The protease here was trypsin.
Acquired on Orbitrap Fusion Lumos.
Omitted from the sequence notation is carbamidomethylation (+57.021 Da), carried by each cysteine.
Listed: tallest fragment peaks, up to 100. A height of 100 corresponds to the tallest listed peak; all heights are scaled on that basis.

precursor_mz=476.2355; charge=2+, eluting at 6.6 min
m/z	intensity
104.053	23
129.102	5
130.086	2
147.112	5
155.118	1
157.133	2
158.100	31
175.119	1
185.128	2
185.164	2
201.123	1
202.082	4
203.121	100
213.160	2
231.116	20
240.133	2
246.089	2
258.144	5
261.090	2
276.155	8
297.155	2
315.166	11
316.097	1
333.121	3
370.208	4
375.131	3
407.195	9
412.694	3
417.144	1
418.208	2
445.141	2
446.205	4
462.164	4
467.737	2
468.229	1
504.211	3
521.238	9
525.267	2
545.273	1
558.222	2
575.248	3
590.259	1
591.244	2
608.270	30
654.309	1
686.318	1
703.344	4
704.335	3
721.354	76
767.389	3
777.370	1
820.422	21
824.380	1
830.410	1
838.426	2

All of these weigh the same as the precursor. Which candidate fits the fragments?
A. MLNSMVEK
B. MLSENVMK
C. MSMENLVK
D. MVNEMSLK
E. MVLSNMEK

E, sequence MVLSNMEK. The b and y ion matches total 5 for A, 3 for B, 2 for C, 4 for D and 9 for E.

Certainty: 99%
Labelled peaks:
immonium M 104.053
y(1)-H2O 129.102
y(1)-NH3 130.086
y(1) 147.112
VL-CO internal 185.164
LS internal 201.123
SN internal 202.082
a(2) 203.121
VL internal 213.160
b(2) 231.116
NM internal 246.089
y(2)-H2O 258.144
ME internal 261.090
y(2) 276.155
LSN-H2O internal 297.155
LSN internal 315.166
SNM internal 333.121
NME internal 375.131
y(3) 407.195
LSNM internal 446.205
SNME internal 462.164
y(4)-NH3 504.211
y(4) 521.238
b(5) 545.273
y(5)-H2O 590.259
y(5)-NH3 591.244
y(5) 608.270
y(6)-H2O 703.344
y(6) 721.354
y(7) 820.422